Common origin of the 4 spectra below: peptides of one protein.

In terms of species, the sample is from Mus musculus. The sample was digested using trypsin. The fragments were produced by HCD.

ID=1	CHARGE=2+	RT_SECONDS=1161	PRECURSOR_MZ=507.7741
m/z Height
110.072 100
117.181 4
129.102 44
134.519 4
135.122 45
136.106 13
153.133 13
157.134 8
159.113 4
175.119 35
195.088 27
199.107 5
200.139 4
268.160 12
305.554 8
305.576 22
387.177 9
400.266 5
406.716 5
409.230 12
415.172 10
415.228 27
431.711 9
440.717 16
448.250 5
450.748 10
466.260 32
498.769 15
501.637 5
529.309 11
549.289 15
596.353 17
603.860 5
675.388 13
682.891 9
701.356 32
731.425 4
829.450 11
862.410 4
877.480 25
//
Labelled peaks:
| m/z | ion |
|---|---|
| 153.133 | y_1 +K(+6) |
| 268.160 | y_2 +D |
| 466.260 | y_4 +PT |
| 877.480 | y_8 |
| 195.088 | b_2 +HG |
| 415.172 | b_4 +GY |
| 549.289 | b_5 +K(+6) |
| 862.410 | b_8 +PTD |
| 431.711 | b_8 2+ |
| 135.122 | y_1-H2O |
| 136.106 | y_1-NH3 |
| 448.250 | y_4-H2O |
| 387.177 | a_4 |
| 498.769 | parent-H2O 2+ |
| 199.107 | PT internal |
| 110.072 | imm. H |
Call: HGGYK(+6)PTDK(+6)
Probability: 0.99
Other contenders: none close

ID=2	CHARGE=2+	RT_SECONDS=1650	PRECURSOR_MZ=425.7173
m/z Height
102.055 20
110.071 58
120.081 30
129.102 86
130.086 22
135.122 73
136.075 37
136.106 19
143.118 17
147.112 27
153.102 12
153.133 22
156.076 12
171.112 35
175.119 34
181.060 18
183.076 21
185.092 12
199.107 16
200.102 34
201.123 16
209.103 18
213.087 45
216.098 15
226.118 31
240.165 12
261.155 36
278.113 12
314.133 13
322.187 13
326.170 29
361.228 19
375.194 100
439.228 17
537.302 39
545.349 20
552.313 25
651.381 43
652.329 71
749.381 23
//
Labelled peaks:
| m/z | ion |
|---|---|
| 147.112 | y_1 +K |
| 261.155 | y_2 +N |
| 537.302 | y_4 +LY |
| 652.329 | y_5 +D |
| 749.381 | y_6 +P |
| 375.194 | y_6 2+ |
| 199.107 | b_2 +TP |
| 314.133 | b_3 +D |
| 129.102 | y_1-H2O |
| 130.086 | y_1-NH3 |
| 171.112 | a_2 |
| 326.170 | PDL internal |
| 136.075 | imm. Y |
Call: TPDLYNK
Probability: 0.99
Other contenders: none close

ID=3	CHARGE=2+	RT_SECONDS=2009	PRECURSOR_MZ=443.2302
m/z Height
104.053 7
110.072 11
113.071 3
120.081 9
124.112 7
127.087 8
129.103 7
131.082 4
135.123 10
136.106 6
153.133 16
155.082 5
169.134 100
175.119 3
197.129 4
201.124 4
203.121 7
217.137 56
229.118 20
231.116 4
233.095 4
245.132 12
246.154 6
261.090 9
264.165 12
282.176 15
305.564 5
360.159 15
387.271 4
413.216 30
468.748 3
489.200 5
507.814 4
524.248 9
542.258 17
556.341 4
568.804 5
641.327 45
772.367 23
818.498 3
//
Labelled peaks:
| m/z | ion |
|---|---|
| 153.133 | y_1 +K(+6) |
| 282.176 | y_2 +E |
| 413.216 | y_3 +M |
| 542.258 | y_4 +E |
| 641.327 | y_5 +V |
| 772.367 | y_6 +M |
| 245.132 | b_2 +LM |
| 135.123 | y_1-H2O |
| 136.106 | y_1-NH3 |
| 264.165 | y_2-H2O |
| 524.248 | y_4-H2O |
| 217.137 | a_2 |
| 201.124 | VE-CO internal |
| 203.121 | MV-CO internal |
| 229.118 | VE internal |
| 231.116 | MV internal |
| 233.095 | EM-CO internal |
| 261.090 | EM internal |
| 360.159 | MVE internal |
| 489.200 | VEME internal |
| 104.053 | imm. M |
Call: LMVEMEK(+6)
Probability: 0.99
Other contenders: none close

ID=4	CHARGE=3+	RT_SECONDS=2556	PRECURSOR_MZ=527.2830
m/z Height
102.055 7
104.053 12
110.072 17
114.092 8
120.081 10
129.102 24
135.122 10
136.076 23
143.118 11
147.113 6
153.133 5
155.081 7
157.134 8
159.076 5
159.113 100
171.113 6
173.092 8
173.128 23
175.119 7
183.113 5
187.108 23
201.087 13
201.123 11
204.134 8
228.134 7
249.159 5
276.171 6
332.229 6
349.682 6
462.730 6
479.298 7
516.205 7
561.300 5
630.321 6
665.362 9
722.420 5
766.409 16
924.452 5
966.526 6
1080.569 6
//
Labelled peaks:
| m/z | ion |
|---|---|
| 147.113 | y_1 +K |
| 204.134 | y_2 +G |
| 332.229 | y_3 +K |
| 479.298 | y_4 +F |
| 665.362 | y_6 +GE |
| 766.409 | y_7 +T |
| 966.526 | y_9 +SL |
| 1080.569 | y_10 +N |
| 187.108 | b_2 +SV |
| 129.102 | y_1-H2O |
| 159.113 | a_2 |
| 159.076 | TG internal |
| 173.092 | EA-CO internal |
| 173.128 | SL-CO internal |
| 183.113 | SL-H2O internal |
| 201.087 | EA internal |
| 201.123 | SL internal |
| 228.134 | LN internal |
| 276.171 | FK internal |
| 102.055 | imm. E |
| 120.081 | imm. F |
Call: SVEALNSLTGEFKGK
Probability: 0.99
Other contenders: none close

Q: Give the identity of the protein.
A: Creatine kinase M-type (Ckm, P07310).

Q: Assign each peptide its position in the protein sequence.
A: TPDLYNK (35-41), HGGYKPTDK (97-105), SVEALNSLTGEFKGK (158-172), LMVEMEK (359-365).

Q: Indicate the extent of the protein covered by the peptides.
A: Together they cover 38 out of 381 residues (10%).